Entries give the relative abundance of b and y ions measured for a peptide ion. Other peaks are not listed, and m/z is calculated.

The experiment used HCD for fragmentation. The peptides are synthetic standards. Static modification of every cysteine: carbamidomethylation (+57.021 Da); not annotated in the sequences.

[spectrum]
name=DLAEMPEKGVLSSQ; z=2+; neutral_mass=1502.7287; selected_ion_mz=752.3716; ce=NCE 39
Peak m/z  norm. int.  ion
147.076  0.700  y1
229.118  1.000  b2
234.108  0.410  y2
300.155  0.610  b3
321.140  0.070  y3
429.198  0.270  b4
434.225  0.030  y4
486.229  0.050  b9^2
560.238  0.030  b5
590.314  0.010  y6
718.409  0.100  y7
944.505  0.170  y9
971.450  0.090  b9
1070.519  0.040  b10
1075.545  0.020  y10

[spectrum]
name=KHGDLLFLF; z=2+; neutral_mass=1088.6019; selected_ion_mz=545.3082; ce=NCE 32
Peak m/z  norm. int.  ion
166.086  0.450  y1
266.161  0.070  b2
279.170  0.310  y2
332.692  0.050  b6^2
406.227  0.180  b7^2
438.210  0.030  b4
462.769  0.050  b8^2
551.294  0.090  b5
664.378  0.380  b6
811.446  1.000  b7
924.530  0.230  b8

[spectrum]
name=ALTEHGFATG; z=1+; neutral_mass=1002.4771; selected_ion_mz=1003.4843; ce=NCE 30
Peak m/z  norm. int.  ion
185.128  0.120  b2
552.278  0.800  b5
589.273  0.820  y6
609.299  0.840  b6
756.367  1.000  b7
819.363  0.180  y8
827.405  0.770  b8
928.452  0.170  b9

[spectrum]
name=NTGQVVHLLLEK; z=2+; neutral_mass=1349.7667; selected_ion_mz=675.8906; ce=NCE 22
Peak m/z  norm. int.  ion
147.113  0.250  y1
216.098  0.531  b2
273.119  0.062  b3
276.155  0.281  y2
389.239  0.281  y3
401.178  0.312  b4
500.246  0.312  b5
502.324  0.188  y4
539.835  0.094  y9^2
568.345  1.000  y10^2
599.315  0.156  b6
602.838  0.062  b11^2
615.408  0.156  y5
618.869  0.531  y11^2
736.374  0.125  b7
752.466  0.500  y6
849.458  0.156  b8
851.535  0.594  y7
950.603  0.375  y8
962.542  0.188  b9
1075.626  0.219  b10
1078.662  0.094  y9
1135.683  0.375  y10
1204.668  0.219  b11

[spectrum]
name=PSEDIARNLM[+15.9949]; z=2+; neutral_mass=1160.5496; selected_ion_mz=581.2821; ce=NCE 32
Peak m/z  norm. int.  ion
166.053  0.440  y1
185.092  0.490  b2
279.137  0.080  y2
314.135  0.110  b3
429.162  0.450  b4
442.217  0.190  b8^2
498.759  0.100  b9^2
542.246  0.040  b5
549.281  0.420  y4
620.318  0.530  y5
733.403  0.390  y6
769.384  0.070  b7
848.429  0.450  y7
883.427  0.200  b8
977.472  0.550  y8
996.511  0.190  b9
1064.504  1.000  y9

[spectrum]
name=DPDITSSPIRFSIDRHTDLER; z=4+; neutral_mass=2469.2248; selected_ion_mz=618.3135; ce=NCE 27
Peak m/z  norm. int.  ion
175.119  0.020  y1
213.087  0.070  b2
328.114  0.280  b3
417.246  0.020  y3
441.198  0.080  b4
463.744  0.030  y7^2
542.246  0.030  b5
585.648  0.020  y14^3
614.659  0.040  y15^3
643.669  0.230  y16^3
677.352  1.000  y17^3
715.047  0.220  y18^3
715.370  0.270  b13^2
753.389  0.380  y19^3

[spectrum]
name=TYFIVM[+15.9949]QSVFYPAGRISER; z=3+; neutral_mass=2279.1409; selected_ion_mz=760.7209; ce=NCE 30
Peak m/z  norm. int.  ion
175.119  0.264  y1
265.118  1.000  b2
412.187  0.667  b3
443.249  0.149  y8^2
524.780  0.115  y9^2
525.271  0.161  b4
598.315  0.184  y10^2
624.339  0.023  b5
647.849  0.103  y11^2
691.365  0.391  y12^2
755.394  0.678  y13^2
828.912  0.689  y14^2
878.446  0.839  y15^2
885.490  0.034  y8
934.988  0.379  y16^2
1008.522  0.425  y17^2

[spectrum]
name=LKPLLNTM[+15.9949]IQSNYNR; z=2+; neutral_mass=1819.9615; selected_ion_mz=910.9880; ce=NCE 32
Peak m/z  norm. int.  ion
175.119  0.110  y1
242.186  0.170  b2
289.162  0.090  y2
339.239  0.050  b3
452.225  0.070  y3
452.323  0.090  b4
565.407  0.030  b5
566.268  0.110  y4
571.767  0.020  y9^2
628.788  0.010  y10^2
653.300  0.330  y5
685.330  0.040  y11^2
781.359  0.440  y6
790.398  1.000  y13^2
854.446  0.150  y14^2
894.443  0.290  y7
1041.478  0.120  y8
1142.526  0.210  y9
1256.569  0.410  y10
1369.653  0.280  y11
1482.737  0.070  y12
1579.790  0.280  y13